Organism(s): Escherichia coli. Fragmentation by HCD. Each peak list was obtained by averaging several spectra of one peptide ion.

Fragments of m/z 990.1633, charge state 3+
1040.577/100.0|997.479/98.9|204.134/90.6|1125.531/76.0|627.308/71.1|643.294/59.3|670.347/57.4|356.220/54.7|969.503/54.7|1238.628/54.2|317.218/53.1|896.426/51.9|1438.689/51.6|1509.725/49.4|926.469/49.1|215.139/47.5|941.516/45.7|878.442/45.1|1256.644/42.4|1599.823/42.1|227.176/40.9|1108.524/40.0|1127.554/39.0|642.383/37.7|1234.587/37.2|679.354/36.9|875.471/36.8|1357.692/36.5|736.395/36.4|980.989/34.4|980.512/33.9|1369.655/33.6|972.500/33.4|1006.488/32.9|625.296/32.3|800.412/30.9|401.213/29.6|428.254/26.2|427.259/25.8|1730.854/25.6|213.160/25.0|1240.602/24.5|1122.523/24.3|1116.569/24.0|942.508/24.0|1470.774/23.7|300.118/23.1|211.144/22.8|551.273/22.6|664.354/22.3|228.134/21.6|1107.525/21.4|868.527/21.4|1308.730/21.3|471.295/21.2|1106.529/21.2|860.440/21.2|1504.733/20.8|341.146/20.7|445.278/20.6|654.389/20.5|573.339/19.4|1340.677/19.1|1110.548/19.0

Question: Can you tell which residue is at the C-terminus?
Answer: Lysine, i.e. K.

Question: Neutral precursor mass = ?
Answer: Mass (neutral) 2967.468 Da, computed as (m/z − 1.00728) × 3.

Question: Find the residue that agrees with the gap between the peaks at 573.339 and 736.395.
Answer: The spacing comes out at 163.056. That corresponds to tyrosine (Y), residue mass 163.063.

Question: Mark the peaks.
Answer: y2 = 204.13 | b2 = 213.16 | internal TL = 215.14 | y3 = 317.22 | b4 = 428.25 | y4 = 445.28 | y5 = 573.34 | b12-H2O²⁺ = 670.35 | b12²⁺ = 679.35 | y6 = 736.40 | b14²⁺ = 800.41 | y7 = 896.43 | b8 = 941.52 | b8 13C = 942.51 | y8 = 997.48 | b9 = 1040.58 | y9-H2O = 1107.53 | y9-NH3 = 1108.52 | y9 = 1125.53 | y10 = 1238.63 | b11 = 1256.64 | b12-NH3 = 1340.68 | b12 = 1357.69 | y11 = 1369.66 | b13 = 1470.77 | b14 = 1599.82 | b15 = 1730.85

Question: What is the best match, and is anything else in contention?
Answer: VISQDRELVSETLEMLQTC(+57.02)YQQLGK - very high